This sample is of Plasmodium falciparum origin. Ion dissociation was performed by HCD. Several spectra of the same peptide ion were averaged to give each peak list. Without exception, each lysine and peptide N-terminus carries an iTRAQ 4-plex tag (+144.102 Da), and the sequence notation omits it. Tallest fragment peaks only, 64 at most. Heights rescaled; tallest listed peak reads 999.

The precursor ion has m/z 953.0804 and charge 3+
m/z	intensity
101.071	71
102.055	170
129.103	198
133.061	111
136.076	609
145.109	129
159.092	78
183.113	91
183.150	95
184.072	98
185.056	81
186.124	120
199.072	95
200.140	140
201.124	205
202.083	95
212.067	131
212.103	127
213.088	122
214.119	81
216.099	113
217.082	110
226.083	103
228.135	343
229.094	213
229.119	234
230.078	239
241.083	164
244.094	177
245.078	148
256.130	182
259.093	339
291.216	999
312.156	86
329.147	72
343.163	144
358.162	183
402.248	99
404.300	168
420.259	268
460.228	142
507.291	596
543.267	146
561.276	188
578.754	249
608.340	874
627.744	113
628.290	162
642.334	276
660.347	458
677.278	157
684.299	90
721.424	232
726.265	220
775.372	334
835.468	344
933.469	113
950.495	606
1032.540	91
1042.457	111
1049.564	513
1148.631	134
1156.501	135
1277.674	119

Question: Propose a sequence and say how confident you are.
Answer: NSNTVDS[Phospho]S[Phospho]ENVEEVVDNLTSEK
Match confidence: very strong, 99%
Lower-ranked matches: none in contention

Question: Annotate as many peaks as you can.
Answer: 291.216 is y1 | 420.259 is y2 | 507.291 is y3 | 608.340 is y4 | 721.424 is y5 | 835.468 is y6 | 950.495 is y7 | 1049.564 is y8 | 1148.631 is y9 | 1277.674 is y10 | 460.228 is b3 | 561.276 is b4 | 660.347 is b5 | 775.372 is b6 | 402.248 is y2-H2O | 933.469 is y7-NH3 | 1032.540 is y8-NH3 | 543.267 is b4-H2O | 642.334 is b5-H2O | 183.113 is internal TV-H2O | 184.072 is internal SN-H2O | 186.124 is internal NV-CO | 199.072 is internal SE-H2O | 200.140 is internal NL-CO | 201.124 is internal TV | 202.083 is internal SN | 214.119 is internal NV | 216.099 is internal NT | 217.082 is internal SE | 226.083 is internal EN-H2O | 228.135 is internal NL | 229.119 is internal VE | 230.078 is internal DN | 241.083 is internal EE-H2O | 244.094 is internal EN | 259.093 is internal EE | 329.147 is internal VDN | 343.163 is internal ENV | 358.162 is internal VEE | 102.055 is immonium E | 145.109 is intact tag

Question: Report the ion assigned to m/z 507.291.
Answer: The ion observed at m/z 507.291 is y3. It represents the last 3 residues (SEK), charge 1+.

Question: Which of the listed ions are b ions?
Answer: b3, b4, b5 and b6.